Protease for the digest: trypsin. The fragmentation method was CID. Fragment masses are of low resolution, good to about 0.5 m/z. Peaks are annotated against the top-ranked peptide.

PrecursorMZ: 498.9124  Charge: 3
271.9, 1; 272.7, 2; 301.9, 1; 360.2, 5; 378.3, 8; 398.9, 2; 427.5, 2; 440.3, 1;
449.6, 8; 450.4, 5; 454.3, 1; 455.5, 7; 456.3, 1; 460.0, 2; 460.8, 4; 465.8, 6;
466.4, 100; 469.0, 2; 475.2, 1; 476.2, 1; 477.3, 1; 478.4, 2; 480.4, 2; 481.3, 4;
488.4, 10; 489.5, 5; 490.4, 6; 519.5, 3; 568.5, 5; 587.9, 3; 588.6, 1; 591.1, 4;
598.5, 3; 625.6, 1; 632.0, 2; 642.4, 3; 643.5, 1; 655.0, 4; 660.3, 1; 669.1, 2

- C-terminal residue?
  R (arginine).

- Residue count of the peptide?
  13 amino acid residues.

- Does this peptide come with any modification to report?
  Yes, the peptide is modified: phosphorylation on T6.

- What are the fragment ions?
  360.2 -> y(3), 378.3 -> y(7)^2+, 455.5 -> b(9)-H3PO4^2+, 466.4 -> precursor-H3PO4^3+, 469.0 -> y(8)^2+, 488.4 -> y(4), 489.5 -> y(4) isotope, 519.5 -> b(10)-H3PO4^2+, 568.5 -> b(10)^2+, 642.4 -> b(6)-H3PO4, 643.5 -> b(6)-H3PO4 isotope

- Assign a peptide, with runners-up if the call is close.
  {"SARPFT[Phospho]PGLQGQR": "95%"}

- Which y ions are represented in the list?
  y3, y4, y7 and y8.

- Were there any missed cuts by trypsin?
  Count: 0.

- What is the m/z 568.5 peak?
  That peak, m/z 568.5, is b(10)^2+: the first 10 residues (SARPFTPGLQ), charge 2+.

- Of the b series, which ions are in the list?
  b10.